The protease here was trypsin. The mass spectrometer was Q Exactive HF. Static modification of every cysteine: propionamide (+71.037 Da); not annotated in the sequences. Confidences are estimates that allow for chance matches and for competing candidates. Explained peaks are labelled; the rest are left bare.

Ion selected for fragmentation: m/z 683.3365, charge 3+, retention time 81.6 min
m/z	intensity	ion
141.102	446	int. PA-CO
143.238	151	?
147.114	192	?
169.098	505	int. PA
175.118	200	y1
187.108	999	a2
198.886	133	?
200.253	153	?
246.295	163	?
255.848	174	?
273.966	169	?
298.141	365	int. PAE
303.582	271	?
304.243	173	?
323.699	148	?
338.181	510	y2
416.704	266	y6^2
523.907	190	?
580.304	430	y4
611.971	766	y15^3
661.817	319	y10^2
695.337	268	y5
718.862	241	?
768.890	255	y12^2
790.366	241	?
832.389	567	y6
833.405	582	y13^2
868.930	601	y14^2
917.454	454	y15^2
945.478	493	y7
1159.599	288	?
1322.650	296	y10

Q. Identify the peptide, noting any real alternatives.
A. DVPAETLYDVLHDIEYR (99%)